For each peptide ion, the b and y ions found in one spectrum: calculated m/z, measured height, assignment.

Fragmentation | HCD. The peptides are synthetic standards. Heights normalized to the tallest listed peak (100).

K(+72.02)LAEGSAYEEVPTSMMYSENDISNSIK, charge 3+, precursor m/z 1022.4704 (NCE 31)
147.11, 42 = y1
260.20, 15 = y2
286.16, 1 = b5^2
314.21, 17 = b2
365.19, 13 = b7^2
385.24, 12 = b3
446.72, 3 = b8^2
510.25, 2 = y9^2
511.25, 4 = b9^2
514.29, 40 = b4
548.30, 40 = y5
571.31, 5 = b5
575.77, 3 = b10^2
625.30, 4 = b11^2
658.34, 7 = b6
661.39, 27 = y6
700.82, 1 = y12^2
724.35, 12 = b13^2
729.38, 21 = b7
766.34, 2 = y13^2
860.38, 3 = y15^2
890.46, 40 = y8
892.44, 60 = b8
908.91, 31 = y16^2
1019.50, 57 = y9
1021.48, 16 = b9
1106.53, 65 = y10
1150.53, 30 = b10
1204.54, 22 = y21^2
1249.59, 100 = b11
1259.55, 3 = b22^2
1269.60, 78 = y11
1400.64, 12 = y12
1534.73, 6 = b14
1618.71, 4 = y14
1796.81, 2 = b16
1816.81, 15 = y16

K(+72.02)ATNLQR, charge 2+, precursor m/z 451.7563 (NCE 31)
175.12, 46 = y1
265.66, 1 = y4^2
272.16, 27 = b2
303.18, 23 = y2
316.18, 1 = y5^2
351.70, 6 = y6^2
373.21, 10 = b3
416.26, 11 = y3
530.30, 20 = y4
631.35, 100 = y5
702.39, 64 = y6
728.39, 2 = b6

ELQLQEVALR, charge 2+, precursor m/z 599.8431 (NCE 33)
175.12, 31 = y1
243.13, 8 = b2
288.20, 10 = y2
358.21, 2 = y6^2
359.24, 32 = y3
371.19, 23 = b3
414.75, 1 = y7^2
458.31, 32 = y4
478.78, 1 = y8^2
484.28, 3 = b4
587.35, 57 = y5
612.34, 1 = b5
715.41, 100 = y6
828.49, 98 = y7
956.55, 44 = y8
1069.64, 1 = y9